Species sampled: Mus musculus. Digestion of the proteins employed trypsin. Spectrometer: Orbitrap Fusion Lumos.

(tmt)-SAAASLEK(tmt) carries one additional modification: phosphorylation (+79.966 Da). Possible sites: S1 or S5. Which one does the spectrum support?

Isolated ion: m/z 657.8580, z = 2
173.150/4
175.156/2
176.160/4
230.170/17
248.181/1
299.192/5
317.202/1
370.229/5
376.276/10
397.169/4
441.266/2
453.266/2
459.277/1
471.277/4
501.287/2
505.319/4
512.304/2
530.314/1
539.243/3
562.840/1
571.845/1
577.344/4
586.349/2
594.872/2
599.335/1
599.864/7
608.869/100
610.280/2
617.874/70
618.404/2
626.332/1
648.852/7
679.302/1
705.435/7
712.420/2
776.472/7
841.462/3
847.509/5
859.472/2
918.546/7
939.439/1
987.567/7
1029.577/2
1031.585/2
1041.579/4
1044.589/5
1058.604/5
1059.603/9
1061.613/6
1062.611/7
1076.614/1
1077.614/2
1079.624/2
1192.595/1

The answer is S1, corresponding to (tmt)-S(ph)AAASLEK(tmt). Agreement with y4 at 705.435, y5 at 776.472 and y7 at 918.546 is found for S1 but not for S5.

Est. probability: 0.99
Matched peaks: 376.276 -> y1, 505.319 -> y2, 618.404 -> y3, 705.435 -> y4, 776.472 -> y5, 847.509 -> y6, 918.546 -> y7, 397.169 -> b1, 539.243 -> b3, 610.280 -> b4, 939.439 -> b7, 370.229 -> b2-H3PO4, 441.266 -> b3-H3PO4, 512.304 -> b4-H3PO4, 599.335 -> b5-H3PO4, 679.302 -> b5-H2O, 712.420 -> b6-H3PO4, 841.462 -> b7-H3PO4, 608.869 -> precursor-H3PO4 2+, 648.852 -> precursor-H2O 2+, 230.170 -> intact tag